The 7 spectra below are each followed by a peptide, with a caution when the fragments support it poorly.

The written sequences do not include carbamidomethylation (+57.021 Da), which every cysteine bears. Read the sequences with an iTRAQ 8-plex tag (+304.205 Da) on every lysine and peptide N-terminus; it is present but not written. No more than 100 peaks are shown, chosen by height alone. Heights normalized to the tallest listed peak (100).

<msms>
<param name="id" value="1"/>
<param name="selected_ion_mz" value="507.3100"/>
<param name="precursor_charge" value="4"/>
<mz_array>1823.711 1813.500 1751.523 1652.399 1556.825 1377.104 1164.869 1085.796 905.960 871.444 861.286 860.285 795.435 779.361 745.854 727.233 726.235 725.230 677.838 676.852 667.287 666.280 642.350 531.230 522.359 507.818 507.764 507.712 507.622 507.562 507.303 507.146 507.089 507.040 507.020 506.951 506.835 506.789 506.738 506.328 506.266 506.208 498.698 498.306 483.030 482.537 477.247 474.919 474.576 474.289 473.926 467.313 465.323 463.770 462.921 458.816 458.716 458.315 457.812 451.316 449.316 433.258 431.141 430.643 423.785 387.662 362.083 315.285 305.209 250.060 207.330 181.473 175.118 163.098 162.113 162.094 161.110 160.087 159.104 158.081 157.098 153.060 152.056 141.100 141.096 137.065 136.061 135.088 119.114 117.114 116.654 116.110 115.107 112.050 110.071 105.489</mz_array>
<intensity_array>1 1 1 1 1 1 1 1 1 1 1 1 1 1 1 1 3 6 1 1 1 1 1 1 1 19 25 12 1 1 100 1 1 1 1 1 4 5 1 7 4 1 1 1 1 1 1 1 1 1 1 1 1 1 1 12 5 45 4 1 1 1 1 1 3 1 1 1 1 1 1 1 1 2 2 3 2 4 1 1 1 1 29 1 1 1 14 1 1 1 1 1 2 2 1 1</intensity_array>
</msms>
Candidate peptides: unidentified

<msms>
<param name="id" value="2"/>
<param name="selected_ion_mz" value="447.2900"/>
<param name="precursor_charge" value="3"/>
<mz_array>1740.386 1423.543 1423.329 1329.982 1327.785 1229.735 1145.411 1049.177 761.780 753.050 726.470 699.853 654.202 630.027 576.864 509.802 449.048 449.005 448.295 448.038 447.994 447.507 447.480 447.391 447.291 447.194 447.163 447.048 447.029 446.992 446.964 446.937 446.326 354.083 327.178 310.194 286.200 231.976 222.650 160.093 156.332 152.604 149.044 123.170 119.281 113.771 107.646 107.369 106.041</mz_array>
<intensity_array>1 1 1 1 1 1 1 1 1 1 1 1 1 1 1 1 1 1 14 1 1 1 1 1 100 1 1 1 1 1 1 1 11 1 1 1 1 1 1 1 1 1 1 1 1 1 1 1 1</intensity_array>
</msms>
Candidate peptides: no reliable match

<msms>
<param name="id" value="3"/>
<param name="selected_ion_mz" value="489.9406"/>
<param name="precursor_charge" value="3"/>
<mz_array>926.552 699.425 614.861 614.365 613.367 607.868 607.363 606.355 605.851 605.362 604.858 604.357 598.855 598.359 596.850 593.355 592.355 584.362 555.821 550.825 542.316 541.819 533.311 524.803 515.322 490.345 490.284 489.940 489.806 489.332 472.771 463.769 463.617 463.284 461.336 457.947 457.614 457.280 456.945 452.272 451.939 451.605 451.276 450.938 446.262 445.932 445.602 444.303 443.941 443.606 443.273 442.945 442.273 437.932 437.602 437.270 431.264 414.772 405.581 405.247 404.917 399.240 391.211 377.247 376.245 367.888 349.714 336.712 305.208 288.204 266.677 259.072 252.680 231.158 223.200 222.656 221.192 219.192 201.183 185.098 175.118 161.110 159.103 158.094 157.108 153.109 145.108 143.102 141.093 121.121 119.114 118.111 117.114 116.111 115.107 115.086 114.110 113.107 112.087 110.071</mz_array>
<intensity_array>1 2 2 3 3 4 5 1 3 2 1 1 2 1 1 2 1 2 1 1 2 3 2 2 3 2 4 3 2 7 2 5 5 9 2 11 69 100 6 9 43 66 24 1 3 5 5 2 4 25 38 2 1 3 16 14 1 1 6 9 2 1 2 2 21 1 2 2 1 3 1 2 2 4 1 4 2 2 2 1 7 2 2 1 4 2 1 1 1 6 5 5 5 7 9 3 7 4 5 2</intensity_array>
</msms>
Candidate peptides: {"RAPS[+79.9663]IDRLR": "favoured"}
Peak assignments:
y1: 175.118
y2: 288.204
y3: 444.303
y3++: 222.656
y5++: 336.712
b1++: 231.158
b2++: 266.677
y1-H2O: 157.108
y1-NH3: 158.094
b2-NH3: 515.322
b4-H3PO4++: 349.714
b6-H3PO4: 926.552
b6-H3PO4++: 463.769
b7-H3PO4++: 541.819
b8-H3PO4++: 598.359
parent-H3PO4+++: 457.280
parent+++: 489.940
immonium R-NH3: 112.087
tag reporter: 113.107
tag reporter: 114.110
tag reporter: 115.107
tag reporter: 116.111
tag reporter: 117.114
tag reporter: 118.111
tag reporter: 119.114
tag reporter: 121.121
parent-H3PO4+++ isotope: 457.614
parent-H3PO4+++ 2nd isotope: 457.947
b7-H3PO4++ isotope: 542.316

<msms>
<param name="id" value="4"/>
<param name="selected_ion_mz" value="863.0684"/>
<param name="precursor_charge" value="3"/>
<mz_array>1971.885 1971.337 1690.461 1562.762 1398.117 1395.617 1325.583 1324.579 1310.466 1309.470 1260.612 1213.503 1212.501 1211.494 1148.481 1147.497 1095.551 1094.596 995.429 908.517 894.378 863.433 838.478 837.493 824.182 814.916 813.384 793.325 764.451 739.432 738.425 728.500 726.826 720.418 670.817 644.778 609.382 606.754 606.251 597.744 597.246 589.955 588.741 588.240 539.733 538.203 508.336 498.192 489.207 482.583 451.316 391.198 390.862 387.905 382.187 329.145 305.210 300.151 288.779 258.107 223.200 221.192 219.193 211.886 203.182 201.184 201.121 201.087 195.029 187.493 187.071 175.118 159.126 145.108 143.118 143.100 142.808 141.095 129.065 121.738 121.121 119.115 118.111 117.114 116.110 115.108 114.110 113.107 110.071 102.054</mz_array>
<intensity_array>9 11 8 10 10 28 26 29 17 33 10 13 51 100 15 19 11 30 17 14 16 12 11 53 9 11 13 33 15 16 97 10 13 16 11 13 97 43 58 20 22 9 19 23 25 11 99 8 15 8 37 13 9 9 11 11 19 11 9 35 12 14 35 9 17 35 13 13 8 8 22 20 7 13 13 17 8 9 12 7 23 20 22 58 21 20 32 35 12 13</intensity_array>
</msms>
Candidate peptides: not identified

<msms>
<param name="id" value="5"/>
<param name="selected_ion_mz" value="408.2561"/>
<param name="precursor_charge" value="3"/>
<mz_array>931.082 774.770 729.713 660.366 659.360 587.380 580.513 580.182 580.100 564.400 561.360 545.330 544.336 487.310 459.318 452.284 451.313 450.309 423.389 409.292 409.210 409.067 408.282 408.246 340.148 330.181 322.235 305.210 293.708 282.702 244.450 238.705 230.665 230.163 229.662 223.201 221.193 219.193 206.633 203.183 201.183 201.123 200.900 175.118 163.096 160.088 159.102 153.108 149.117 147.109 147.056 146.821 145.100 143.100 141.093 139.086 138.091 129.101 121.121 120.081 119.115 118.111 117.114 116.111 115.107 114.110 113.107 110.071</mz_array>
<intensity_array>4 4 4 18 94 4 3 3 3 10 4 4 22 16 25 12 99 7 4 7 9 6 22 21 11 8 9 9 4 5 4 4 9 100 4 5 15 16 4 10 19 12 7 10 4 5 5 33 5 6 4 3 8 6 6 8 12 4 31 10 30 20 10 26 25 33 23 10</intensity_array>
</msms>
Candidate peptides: unidentified

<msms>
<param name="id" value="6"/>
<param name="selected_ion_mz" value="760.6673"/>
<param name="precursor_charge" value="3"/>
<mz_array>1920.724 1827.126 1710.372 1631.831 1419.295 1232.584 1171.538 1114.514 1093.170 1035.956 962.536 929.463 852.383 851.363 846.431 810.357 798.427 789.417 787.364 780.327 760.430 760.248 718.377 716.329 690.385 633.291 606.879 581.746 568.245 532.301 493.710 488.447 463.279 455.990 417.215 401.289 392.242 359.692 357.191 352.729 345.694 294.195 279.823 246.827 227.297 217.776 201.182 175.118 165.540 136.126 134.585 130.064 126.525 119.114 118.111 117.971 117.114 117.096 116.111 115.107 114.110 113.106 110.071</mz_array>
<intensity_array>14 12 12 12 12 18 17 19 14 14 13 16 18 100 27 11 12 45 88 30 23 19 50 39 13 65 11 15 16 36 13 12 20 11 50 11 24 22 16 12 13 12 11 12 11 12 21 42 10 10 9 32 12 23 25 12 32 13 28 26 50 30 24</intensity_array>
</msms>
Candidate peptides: {"SAS[+79.9663]WAGTGGGGGVAM[+15.9949]TDNQR": "secure"}
Monoisotopic mass: 2278.9945 Da
Precursor error: -6.3 ppm
Source protein: t-SNARE coiled-coil homology domain-containing protein (PHATRDRAFT_44804, B7FVP9)
Organism: Phaeodactylum tricornutum
Peak assignments:
y1: 175.118
y3: 417.215
y5: 633.291
y6: 780.327
y7: 851.363
b1: 392.242
b2: 463.279
y6-CH4SO: 716.329
y7-CH4SO: 787.364
y12-CH4SO: 1114.514
y13-CH4SO: 1171.538
b3-H3PO4: 532.301
b4-H3PO4: 718.377
b5-H3PO4: 789.417
b6-H3PO4: 846.431
b12-H3PO4: 1232.584
tag reporter: 113.106
tag reporter: 114.110
tag reporter: 115.107
tag reporter: 116.111
tag reporter: 117.114
tag reporter: 118.111
tag reporter: 119.114

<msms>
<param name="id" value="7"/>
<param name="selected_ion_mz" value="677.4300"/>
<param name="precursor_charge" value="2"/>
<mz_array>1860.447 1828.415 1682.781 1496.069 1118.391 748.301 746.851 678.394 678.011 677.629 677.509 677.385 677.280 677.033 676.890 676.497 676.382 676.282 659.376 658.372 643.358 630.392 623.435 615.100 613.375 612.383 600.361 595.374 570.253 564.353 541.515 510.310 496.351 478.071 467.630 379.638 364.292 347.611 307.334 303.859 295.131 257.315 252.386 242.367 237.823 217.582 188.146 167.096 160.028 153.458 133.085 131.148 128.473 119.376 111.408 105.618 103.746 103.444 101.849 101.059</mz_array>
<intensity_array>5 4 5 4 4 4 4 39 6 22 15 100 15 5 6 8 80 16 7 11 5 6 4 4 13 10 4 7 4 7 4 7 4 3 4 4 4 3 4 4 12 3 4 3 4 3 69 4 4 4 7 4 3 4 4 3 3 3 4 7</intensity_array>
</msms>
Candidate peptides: no reliable match

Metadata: Biological source: Phaeodactylum tricornutum. The diatom Phaeodactylum tricornutum was grown under varying iron levels over a diel cycle, or under short-term nitrogen changes with different nitrogen sources. The proteome and phosphoproteome were profiled with iTRAQ labelling to find phosphorylation changes tied to nutrient status. Proteolysis was carried out with trypsin. What were the spectra measured on? LTQ Orbitrap Velos.